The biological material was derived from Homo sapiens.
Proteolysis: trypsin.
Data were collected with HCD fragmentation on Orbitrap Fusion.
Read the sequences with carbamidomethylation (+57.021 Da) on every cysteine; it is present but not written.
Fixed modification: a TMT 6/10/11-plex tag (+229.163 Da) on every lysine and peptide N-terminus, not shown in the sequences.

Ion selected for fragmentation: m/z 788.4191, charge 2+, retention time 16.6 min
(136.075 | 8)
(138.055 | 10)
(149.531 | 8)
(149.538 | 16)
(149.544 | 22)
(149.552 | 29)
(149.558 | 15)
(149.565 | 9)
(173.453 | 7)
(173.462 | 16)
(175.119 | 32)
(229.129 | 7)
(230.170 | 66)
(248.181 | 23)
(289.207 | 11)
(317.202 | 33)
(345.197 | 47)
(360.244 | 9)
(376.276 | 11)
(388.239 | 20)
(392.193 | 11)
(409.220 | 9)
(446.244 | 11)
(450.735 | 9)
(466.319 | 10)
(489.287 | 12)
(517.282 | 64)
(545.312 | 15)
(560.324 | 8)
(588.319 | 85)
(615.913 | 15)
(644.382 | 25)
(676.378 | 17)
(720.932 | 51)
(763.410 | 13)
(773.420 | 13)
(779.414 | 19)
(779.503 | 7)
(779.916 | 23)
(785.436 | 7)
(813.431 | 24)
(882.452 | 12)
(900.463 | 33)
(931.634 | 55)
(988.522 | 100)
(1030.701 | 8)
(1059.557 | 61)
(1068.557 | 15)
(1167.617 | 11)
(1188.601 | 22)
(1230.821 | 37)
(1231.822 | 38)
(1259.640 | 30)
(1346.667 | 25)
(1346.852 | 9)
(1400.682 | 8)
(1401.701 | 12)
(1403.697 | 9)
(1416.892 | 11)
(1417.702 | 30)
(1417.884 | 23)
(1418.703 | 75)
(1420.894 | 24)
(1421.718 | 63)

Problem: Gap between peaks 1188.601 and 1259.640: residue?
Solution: The two peaks differ by 71.039; this matches alanine (A), residue mass 71.037.

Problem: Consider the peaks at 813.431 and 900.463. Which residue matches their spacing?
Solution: The interval measures 87.032 and matches serine (S), residue mass 87.032.

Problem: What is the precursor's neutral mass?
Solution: 1574.824 Da, calculated as (m/z − 1.00728) × 2.

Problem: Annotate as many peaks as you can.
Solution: 175.119 -> y1+ +R; 409.220 -> y3+ +YA; 676.378 -> y6+ +PAV; 763.410 -> y7+ +S; 988.522 -> y9+ +PQ; 1059.557 -> y10+ +A; 1188.601 -> y11+ +E; 1259.640 -> y12+ +A; 317.202 -> b1+ +S; 388.239 -> b2+ +A; 517.282 -> b3+ +E; 588.319 -> b4+ +A; 813.431 -> b6+ +PQ; 900.463 -> b7+ +S; 1068.557 -> b9+ +PA; 1167.617 -> b10+ +V; 229.129 -> y2-NH3+; 392.193 -> y3-NH3+; 882.452 -> b7-H2O+; 289.207 -> a1+; 360.244 -> a2+; 489.287 -> a3+; 560.324 -> a4+; 785.436 -> a6+; 779.414 -> precursor-H2O++; 136.075 -> imm(Y); 230.170 -> cleaved tag; 779.916 -> precursor-H2O++ M+1

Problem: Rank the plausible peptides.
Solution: SAEAPQSPAVYAR
Assignment confidence: 0.99
Competing matches: none in contention